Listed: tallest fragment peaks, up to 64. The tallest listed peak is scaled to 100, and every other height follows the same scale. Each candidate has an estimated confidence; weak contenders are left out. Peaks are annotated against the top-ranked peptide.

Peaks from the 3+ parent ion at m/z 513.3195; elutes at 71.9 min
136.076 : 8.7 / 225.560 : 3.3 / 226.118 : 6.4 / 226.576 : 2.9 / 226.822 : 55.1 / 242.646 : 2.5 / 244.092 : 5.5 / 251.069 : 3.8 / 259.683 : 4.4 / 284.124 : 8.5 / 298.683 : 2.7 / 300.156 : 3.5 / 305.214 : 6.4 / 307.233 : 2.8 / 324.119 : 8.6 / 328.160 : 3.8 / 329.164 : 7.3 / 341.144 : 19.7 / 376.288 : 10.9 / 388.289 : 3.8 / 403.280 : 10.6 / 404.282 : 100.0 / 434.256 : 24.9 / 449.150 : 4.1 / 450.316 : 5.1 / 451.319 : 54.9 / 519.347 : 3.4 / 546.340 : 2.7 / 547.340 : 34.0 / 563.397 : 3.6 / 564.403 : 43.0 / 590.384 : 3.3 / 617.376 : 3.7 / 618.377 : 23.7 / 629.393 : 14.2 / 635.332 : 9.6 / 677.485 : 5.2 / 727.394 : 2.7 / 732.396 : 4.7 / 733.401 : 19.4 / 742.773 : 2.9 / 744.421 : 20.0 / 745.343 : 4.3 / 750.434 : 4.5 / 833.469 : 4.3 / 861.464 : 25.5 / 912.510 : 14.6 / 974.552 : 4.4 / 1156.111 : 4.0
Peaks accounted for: 451.319 y1+ +K(+304.21) | 564.403 y2+ +L | 677.485 y3+ +L | 403.280 y4++ +Q | 434.256 b1+ +(+304.21)-E | 547.340 b2+ +I | 618.377 b3+ +A | 733.401 b4+ +D | 861.464 b5+ +Q | 974.552 b6+ +L | 519.347 a2+ | 590.384 a3+ | 833.469 a5+ | 244.092 internal DQ | 300.156 internal IAD | 305.214 intact tag
Potential peptides:
- (+304.21)-EIADQLLK(+304.21), uncertain, 50%
- (+304.21)-EIADQILK(+304.21), uncertain, 50%
The sequence fits with Ile and with Leu.
Measured neutral mass: 1536.937 Da

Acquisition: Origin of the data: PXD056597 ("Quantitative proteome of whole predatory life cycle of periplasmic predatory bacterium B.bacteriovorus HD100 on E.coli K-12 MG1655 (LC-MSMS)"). Species sampled: Bdellovibrio bacteriovorus HD100. Sample conditions: strain: HD100 and K-12 MG1655; material: cell pellet; genotype: wild type; medium: Ca/HEPES buffer. Cleavage enzyme: trypsin. Measurements were performed with Orbitrap Fusion Lumos as the instrument.